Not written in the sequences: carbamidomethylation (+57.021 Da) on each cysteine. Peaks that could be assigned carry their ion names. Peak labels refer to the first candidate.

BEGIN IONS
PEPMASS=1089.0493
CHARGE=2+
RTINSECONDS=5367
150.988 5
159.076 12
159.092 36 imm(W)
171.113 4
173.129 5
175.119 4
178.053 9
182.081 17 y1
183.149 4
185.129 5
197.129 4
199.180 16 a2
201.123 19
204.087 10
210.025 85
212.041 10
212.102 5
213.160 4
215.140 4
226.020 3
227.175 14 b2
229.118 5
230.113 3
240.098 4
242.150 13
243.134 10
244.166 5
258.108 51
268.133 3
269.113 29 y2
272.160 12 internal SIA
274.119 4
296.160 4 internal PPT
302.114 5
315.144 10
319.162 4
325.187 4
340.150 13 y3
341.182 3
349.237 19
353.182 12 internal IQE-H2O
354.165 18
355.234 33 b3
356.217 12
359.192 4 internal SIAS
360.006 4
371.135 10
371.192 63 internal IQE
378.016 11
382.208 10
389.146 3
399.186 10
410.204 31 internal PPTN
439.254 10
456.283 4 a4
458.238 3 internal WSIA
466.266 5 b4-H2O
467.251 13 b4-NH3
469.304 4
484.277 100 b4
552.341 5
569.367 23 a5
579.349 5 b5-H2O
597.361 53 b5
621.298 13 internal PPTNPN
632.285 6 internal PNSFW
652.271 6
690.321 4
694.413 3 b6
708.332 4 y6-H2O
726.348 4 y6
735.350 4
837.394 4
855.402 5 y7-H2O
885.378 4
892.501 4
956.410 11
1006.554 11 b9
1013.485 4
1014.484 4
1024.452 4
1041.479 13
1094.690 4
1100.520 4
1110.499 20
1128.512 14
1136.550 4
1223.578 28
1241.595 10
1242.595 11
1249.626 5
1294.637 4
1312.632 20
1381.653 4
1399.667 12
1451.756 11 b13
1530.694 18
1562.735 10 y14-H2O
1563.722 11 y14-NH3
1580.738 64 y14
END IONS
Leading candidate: LIQELPPTNPNSFWSIASY, probability 0.99
Elemental formula: C102H149N23O30; Precursor mass error: -0.0 ppm; Species: Porites lobata; Neutral mass: 2176.084 Da; Cleavage: one end was not made by the enzyme

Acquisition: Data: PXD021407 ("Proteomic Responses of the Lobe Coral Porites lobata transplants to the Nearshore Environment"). Sample origin: Porites lobata. The sample: material: coral fragment; extract: host S9 post-mitochondrial protein fraction, tryptic digest. enzyme=trypsin. Measured on Q Exactive (HCD).